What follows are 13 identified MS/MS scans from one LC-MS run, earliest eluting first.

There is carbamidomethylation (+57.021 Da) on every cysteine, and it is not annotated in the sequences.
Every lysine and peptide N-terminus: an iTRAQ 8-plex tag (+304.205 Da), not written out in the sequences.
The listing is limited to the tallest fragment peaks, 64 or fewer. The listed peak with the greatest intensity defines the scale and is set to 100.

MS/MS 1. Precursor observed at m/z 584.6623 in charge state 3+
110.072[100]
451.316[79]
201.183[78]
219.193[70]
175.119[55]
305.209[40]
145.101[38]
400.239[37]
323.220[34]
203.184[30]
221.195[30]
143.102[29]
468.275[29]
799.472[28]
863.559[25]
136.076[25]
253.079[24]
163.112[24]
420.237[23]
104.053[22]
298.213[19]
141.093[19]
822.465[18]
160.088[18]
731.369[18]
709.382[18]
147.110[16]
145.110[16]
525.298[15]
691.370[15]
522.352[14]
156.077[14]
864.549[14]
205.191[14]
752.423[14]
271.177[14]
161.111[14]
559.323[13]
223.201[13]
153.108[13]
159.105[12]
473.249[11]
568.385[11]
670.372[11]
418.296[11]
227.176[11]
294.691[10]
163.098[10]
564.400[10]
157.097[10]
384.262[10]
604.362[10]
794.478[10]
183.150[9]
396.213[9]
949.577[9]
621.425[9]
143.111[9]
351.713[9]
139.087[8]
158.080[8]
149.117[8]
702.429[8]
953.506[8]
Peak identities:
| m/z | ion |
|---|---|
| 104.05 | immonium M |
| 110.07 | immonium H |
| 136.08 | immonium Y |
| 294.69 | y2^2 |
| 351.71 | y4^2 |
| 400.24 | y5^2 |
| 451.32 | y1 |
| 468.28 | b1 |
| 525.30 | b2 |
| 691.37 | b4-H2O |
| 709.38 | b4 |
| 799.47 | y5 |
| 822.47 | b5 |
| 953.51 | b6 |
Suggested sequence: YGPSLMPGGHK (confidence 99%)
Mass error: +0.0 ppm; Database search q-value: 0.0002; Organism: Penaeus vannamei

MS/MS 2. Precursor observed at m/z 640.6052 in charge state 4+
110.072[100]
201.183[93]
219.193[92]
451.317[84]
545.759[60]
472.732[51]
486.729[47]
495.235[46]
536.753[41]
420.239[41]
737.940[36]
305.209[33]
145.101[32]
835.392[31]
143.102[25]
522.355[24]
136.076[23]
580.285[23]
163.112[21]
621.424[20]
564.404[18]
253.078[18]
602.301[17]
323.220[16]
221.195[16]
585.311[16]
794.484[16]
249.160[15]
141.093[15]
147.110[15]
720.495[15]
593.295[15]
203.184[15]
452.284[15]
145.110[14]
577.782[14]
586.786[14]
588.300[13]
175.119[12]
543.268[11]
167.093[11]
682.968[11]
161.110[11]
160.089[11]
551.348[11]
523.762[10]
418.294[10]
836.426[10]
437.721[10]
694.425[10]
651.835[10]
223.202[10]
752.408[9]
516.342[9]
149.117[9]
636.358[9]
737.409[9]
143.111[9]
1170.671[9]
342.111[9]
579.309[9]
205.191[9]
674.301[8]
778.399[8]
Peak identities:
| m/z | ion |
|---|---|
| 110.07 | immonium H |
| 420.24 | b1 |
| 451.32 | y1 |
| 486.73 | b6^2 |
| 543.27 | b7^2 |
| 577.78 | b8-H2O^2 |
| 586.79 | b8^2 |
| 694.43 | y6^2 |
| 737.94 | y7^2 |
| 794.48 | y8^2 |
| 835.39 | b5 |
Suggested sequence: DCPTGHLSVEEFKK (confidence 90%)
Mass error: -0.5 ppm; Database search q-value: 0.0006; Organism: Penaeus vannamei

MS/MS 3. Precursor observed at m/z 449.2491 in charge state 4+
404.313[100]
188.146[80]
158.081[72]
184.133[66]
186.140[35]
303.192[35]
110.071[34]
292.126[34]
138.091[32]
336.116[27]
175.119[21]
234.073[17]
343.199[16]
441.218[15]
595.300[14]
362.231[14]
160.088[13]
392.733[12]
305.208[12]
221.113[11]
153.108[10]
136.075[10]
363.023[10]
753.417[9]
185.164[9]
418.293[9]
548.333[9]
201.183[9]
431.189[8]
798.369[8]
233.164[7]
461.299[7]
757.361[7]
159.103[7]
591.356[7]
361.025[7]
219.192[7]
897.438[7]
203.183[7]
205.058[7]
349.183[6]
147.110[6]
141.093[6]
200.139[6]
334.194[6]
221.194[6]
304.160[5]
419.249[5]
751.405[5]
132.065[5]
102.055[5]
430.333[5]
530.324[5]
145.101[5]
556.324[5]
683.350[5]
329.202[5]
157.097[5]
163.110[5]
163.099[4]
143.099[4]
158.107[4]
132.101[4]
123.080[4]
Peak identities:
| m/z | ion |
|---|---|
| 102.06 | immonium E |
| 110.07 | immonium H |
| 175.12 | y1 |
| 221.11 | y3^2 |
| 304.16 | y2 |
| 334.19 | b4-H2O^2 |
| 343.20 | b4^2 |
| 362.23 | b1 |
| 392.73 | b5^2 |
| 441.22 | y3 |
| 461.30 | b2 |
| 530.32 | b3-H2O |
| 548.33 | b3 |
| 556.32 | b8^2 |
| 683.35 | y5 |
| 798.37 | y6 |
| 897.44 | y7 |
Suggested sequence: GVSHVIVDEIHER (confidence 99%)
Mass error: -3.6 ppm; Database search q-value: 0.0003; Organism: Penaeus vannamei

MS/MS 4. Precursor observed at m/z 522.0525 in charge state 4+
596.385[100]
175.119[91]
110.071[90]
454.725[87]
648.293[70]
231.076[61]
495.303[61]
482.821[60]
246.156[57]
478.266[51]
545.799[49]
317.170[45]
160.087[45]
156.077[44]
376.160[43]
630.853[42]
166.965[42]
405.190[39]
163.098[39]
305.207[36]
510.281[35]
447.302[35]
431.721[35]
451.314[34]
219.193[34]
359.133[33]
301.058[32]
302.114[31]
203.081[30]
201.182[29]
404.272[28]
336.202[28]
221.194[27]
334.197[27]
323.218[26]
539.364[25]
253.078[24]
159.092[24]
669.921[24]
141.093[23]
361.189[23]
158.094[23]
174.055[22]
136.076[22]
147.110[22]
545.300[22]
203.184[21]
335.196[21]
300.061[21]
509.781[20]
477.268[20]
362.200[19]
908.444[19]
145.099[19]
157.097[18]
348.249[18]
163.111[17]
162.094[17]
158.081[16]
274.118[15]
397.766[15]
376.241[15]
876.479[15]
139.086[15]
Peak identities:
| m/z | ion |
|---|---|
| 158.09 | y1-NH3 |
| 175.12 | y1 |
| 246.16 | y2 |
| 361.19 | int NFV |
| 397.77 | b2^2 |
| 447.30 | b3^2 |
| 482.82 | b4^2 |
| 539.36 | b5^2 |
| 596.39 | b6^2 |
| 648.29 | y6 |
| 669.92 | b7^2 |
Suggested sequence: KGVAINFVTADDAR (confidence 99%)
Mass error: -1.5 ppm; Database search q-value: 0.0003

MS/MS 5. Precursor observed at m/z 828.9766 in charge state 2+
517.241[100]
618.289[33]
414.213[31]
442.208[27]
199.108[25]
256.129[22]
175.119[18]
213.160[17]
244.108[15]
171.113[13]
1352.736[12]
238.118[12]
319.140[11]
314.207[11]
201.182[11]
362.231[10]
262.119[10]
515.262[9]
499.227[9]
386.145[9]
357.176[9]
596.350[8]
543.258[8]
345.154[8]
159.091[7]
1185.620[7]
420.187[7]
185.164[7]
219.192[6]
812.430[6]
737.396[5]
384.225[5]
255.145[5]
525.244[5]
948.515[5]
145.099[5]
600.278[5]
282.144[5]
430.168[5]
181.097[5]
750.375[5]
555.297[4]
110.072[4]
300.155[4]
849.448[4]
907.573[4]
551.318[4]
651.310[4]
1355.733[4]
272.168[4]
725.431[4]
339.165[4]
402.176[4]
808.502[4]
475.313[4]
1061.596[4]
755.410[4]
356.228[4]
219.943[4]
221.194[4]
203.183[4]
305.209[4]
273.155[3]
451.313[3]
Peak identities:
| m/z | ion |
|---|---|
| 175.12 | y1 |
| 255.15 | y2-NH3 |
| 272.17 | y2 |
| 362.23 | b1 |
| 596.35 | y6 |
| 651.31 | b3 |
| 750.38 | b4 |
| 808.50 | y8 |
| 849.45 | b5 |
| 907.57 | y9 |
| 948.52 | b6 |
| 1061.60 | b7 |
Suggested sequence: GCEVVVIPAGVPR (confidence 90%)
Mass error: +3.1 ppm; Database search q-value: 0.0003; Organism: Penaeus vannamei

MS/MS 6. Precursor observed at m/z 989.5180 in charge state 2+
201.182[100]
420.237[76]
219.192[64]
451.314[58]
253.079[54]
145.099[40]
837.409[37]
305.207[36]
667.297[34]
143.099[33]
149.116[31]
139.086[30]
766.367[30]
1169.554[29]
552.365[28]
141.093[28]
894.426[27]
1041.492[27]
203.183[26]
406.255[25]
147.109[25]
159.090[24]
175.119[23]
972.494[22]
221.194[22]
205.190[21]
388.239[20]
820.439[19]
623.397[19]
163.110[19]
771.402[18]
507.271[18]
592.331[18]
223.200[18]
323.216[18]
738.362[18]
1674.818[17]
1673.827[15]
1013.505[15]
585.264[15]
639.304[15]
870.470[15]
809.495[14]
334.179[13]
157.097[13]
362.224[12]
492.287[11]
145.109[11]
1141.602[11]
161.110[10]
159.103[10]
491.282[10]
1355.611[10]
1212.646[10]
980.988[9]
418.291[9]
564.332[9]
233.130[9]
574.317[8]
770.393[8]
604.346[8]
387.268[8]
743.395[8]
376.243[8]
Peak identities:
| m/z | ion |
|---|---|
| 159.09 | immonium W |
| 420.24 | b1 |
| 451.31 | y1 |
| 507.27 | b2 |
| 552.37 | y2 |
| 623.40 | y3 |
| 639.30 | a3 |
| 667.30 | b3 |
| 766.37 | b4 |
| 771.40 | y11-NH3^2 |
| 809.50 | y4 |
| 837.41 | b5 |
| 894.43 | b6 |
| 980.99 | precursor-NH3^2 |
| 1041.49 | b7 |
| 1141.60 | y7 |
| 1169.55 | b8 |
| 1212.65 | y8 |
| 1355.61 | b9 |
Suggested sequence: DSCVAGFQWATK (confidence 99%)
Mass error: -1.3 ppm; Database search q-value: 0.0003

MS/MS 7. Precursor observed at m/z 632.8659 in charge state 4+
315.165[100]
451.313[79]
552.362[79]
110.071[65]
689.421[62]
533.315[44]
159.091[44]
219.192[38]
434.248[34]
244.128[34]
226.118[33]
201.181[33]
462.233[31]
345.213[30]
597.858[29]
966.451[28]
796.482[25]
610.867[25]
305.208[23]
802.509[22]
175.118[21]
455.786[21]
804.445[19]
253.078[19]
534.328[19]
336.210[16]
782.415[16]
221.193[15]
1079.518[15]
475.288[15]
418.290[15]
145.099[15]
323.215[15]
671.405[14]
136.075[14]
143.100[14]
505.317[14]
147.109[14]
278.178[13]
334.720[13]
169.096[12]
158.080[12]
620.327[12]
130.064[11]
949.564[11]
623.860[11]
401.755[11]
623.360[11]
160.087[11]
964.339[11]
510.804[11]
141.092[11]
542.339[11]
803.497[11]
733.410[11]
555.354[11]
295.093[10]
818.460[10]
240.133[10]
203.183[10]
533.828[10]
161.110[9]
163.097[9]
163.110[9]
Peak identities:
| m/z | ion |
|---|---|
| 110.07 | immonium H |
| 240.13 | int PAA |
| 278.18 | b2^2 |
| 305.21 | tag ion |
| 334.72 | b3^2 |
| 418.29 | b1 |
| 451.31 | y1 |
| 455.79 | b5^2 |
| 505.32 | b6^2 |
| 533.83 | b7^2 |
| 552.36 | y2 |
| 555.35 | b2 |
| 597.86 | b8^2 |
| 796.48 | y4 |
Suggested sequence: LHIIEVGQPAAGNQPFTK (confidence 99%)
Mass error: -1.1 ppm; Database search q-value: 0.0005

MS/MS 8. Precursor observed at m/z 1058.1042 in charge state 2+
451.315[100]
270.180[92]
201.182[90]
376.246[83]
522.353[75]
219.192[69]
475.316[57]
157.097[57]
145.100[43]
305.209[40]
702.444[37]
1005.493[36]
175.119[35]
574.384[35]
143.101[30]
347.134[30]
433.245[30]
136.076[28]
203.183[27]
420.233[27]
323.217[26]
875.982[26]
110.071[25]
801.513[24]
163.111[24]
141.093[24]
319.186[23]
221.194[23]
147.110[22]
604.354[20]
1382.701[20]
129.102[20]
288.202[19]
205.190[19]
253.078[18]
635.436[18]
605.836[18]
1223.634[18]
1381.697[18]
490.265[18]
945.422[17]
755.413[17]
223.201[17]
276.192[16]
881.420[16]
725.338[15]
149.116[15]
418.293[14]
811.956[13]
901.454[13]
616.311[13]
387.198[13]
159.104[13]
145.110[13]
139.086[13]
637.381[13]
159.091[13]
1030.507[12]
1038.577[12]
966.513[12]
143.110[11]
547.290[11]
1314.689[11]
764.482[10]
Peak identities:
| m/z | ion |
|---|---|
| 305.21 | tag ion |
| 376.25 | b1 |
| 451.32 | y1 |
| 475.32 | b2 |
| 522.35 | y2 |
| 574.38 | b3 |
| 637.38 | y3 |
| 702.44 | b4 |
| 801.51 | b5 |
| 1038.58 | y8 |
| 1314.69 | y10 |
Suggested sequence: AVVQVFEGTSGVDAK (confidence 99%)
Mass error: +5.0 ppm; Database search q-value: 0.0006; Organism: Penaeus vannamei

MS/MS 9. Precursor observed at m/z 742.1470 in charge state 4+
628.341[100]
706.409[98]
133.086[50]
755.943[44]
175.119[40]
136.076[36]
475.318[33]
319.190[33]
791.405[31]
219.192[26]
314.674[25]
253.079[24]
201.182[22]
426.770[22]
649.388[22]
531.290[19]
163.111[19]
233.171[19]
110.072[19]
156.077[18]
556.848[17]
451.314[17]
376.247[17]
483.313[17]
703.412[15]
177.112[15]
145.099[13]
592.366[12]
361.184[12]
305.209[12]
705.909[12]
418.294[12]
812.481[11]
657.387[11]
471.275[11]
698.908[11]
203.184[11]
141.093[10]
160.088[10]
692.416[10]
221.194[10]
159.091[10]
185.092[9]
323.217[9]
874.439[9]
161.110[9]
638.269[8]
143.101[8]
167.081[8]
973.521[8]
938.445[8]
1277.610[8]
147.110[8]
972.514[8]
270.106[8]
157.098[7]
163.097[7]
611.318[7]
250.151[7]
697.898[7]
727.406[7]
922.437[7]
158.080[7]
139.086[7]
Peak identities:
| m/z | ion |
|---|---|
| 136.08 | immonium Y |
| 175.12 | y1 |
| 305.21 | tag ion |
| 314.67 | y6^2 |
| 361.18 | y3 |
| 426.77 | b2^2 |
| 483.31 | b3^2 |
| 531.29 | y5 |
| 556.85 | b4^2 |
| 592.37 | b5^2 |
| 611.32 | y6-NH3 |
| 628.34 | y6 |
| 649.39 | b6^2 |
| 697.90 | b7-NH3^2 |
| 706.41 | b7^2 |
| 755.94 | b8^2 |
| 791.41 | y7 |
| 812.48 | b9^2 |
| 874.44 | y8-CH4SO |
| 938.45 | y8 |
| 1277.61 | y13-CH4SO |
Suggested sequence: KDLFANNVLSGGTTM(ox)YPGIADR selected as M+1 (confidence 90%)

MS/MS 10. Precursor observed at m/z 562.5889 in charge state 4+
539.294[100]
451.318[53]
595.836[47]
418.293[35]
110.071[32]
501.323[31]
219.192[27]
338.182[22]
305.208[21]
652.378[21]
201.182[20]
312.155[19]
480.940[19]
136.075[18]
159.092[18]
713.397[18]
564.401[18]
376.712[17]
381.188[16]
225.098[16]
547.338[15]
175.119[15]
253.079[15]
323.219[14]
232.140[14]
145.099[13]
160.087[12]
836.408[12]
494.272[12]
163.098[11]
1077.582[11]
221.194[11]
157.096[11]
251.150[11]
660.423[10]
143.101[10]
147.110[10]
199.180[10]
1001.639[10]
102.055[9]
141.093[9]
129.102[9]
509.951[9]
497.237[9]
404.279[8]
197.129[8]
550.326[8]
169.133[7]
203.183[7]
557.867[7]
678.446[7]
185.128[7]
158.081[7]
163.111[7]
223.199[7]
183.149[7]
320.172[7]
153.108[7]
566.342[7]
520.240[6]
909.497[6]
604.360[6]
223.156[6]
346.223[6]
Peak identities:
| m/z | ion |
|---|---|
| 102.06 | immonium E |
| 175.12 | y1 |
| 418.29 | b1 |
| 501.32 | y6^2 |
| 550.33 | a2 |
| 557.87 | y7^2 |
| 836.41 | b4 |
| 1001.64 | y6 |
Suggested sequence: ICEEIAIIPSKPLR (confidence 90%)
Mass error: -0.8 ppm; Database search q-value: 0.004; Organism: Penaeus vannamei

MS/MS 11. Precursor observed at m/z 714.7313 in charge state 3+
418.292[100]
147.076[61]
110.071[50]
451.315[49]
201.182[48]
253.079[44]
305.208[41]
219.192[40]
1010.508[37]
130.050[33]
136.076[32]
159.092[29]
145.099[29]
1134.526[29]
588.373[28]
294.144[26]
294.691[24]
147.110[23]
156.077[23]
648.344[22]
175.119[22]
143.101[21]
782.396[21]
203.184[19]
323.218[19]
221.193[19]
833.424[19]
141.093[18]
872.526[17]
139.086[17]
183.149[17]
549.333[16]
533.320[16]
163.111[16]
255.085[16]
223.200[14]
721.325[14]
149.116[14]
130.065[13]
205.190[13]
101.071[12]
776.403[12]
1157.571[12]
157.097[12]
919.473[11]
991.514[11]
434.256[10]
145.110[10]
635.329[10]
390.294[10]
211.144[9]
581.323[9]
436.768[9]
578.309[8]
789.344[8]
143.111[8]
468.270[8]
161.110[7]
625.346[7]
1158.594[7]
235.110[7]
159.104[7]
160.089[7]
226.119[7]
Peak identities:
| m/z | ion |
|---|---|
| 101.07 | immonium Q |
| 110.07 | immonium H |
| 294.69 | y2^2 |
| 436.77 | y5^2 |
| 451.32 | y1 |
| 578.31 | b3 |
| 588.37 | y2 |
| 635.33 | b4 |
| 782.40 | b5 |
| 872.53 | y5 |
| 1010.51 | b7 |
| 1157.57 | b8 |
Suggested sequence: SGEGFIDFIGQVHK (confidence 99%)
Mass error: -0.5 ppm; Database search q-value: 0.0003; Organism: Penaeus vannamei

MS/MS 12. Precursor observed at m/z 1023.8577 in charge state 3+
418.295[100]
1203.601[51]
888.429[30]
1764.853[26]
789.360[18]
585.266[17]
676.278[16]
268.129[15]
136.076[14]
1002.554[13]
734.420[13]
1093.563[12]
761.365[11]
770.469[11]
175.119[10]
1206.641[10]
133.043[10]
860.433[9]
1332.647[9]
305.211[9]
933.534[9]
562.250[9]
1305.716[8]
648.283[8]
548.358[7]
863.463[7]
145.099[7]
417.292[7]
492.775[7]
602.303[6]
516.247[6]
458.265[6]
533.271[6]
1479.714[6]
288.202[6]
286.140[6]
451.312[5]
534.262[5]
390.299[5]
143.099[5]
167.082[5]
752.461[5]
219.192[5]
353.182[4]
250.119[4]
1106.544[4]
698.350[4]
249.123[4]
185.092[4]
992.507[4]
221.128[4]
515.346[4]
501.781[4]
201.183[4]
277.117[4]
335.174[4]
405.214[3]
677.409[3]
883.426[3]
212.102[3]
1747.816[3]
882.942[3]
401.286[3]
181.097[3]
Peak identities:
| m/z | ion |
|---|---|
| 133.04 | immonium C(cam) |
| 136.08 | immonium Y |
| 167.08 | int PS-H2O |
| 175.12 | y1 |
| 185.09 | int PS |
| 212.10 | int PN |
| 221.13 | int TF-CO |
| 249.12 | int TF |
| 268.13 | int PST-H2O |
| 277.12 | int FE |
| 286.14 | int PST |
| 288.20 | y2 |
| 305.21 | tag ion |
| 353.18 | int PPGT |
| 390.30 | a1 |
| 401.29 | y3 |
| 418.30 | b1 |
| 515.35 | b2 |
| 516.25 | int PPGTY |
| 548.36 | y4 |
| 562.25 | int PSTFE |
| 602.30 | y10^2 |
| 676.28 | int PPGTYC |
| 677.41 | y5 |
| 734.42 | y6 |
| 752.46 | b5-H2O |
| 770.47 | b5 |
| 863.46 | y7 |
| 882.94 | y15^2 |
| 933.53 | b6 |
| 992.51 | y8 |
| 1093.56 | b7 |
| 1106.54 | y9 |
| 1203.60 | y10 |
| 1206.64 | b8 |
| 1305.72 | b9 |
| 1332.65 | y11 |
| 1479.71 | y12 |
| 1747.82 | y15-NH3 |
| 1764.85 | y15 |
Suggested sequence: LPPGTYCIVPSTFEPNEEGEFILR (confidence 99%)
Mass error: +1.3 ppm; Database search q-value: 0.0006; Organism: Penaeus vannamei

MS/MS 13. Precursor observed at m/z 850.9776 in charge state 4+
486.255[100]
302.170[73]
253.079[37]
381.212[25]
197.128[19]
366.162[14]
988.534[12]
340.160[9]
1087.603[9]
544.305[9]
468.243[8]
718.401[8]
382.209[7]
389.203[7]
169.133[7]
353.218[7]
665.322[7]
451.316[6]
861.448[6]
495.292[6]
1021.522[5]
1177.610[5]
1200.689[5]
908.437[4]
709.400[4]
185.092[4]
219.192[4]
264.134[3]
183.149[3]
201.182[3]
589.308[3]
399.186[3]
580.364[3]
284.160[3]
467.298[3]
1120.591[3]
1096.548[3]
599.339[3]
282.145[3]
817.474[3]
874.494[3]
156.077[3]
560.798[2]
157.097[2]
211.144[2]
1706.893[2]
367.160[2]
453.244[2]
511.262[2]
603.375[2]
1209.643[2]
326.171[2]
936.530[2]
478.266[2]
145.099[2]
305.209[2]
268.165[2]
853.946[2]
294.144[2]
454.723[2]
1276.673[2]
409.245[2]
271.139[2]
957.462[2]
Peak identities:
| m/z | ion |
|---|---|
| 451.32 | y1 |
| 580.36 | y2 |
| 603.38 | b3 |
| 709.40 | y3 |
| 718.40 | b4 |
| 817.47 | b5 |
| 853.95 | y12^2 |
| 874.49 | b6 |
| 936.53 | y5 |
| 988.53 | b7 |
| 1087.60 | b8 |
| 1096.55 | y6 |
| 1200.69 | b9 |
| 1209.64 | y7 |
| 1706.89 | y12 |
Suggested sequence: ANLDVGNVIPIGNLPEGTIICNLEEK (confidence 90%)
Mass error: +8.2 ppm; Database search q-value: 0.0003

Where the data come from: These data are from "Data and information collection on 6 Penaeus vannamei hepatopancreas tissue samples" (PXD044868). Sample species: Penaeus vannamei. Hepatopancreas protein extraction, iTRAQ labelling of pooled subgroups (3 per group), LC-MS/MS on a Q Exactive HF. The enzyme used for digestion was trypsin. Measurements were performed with Q Exactive HF as the instrument.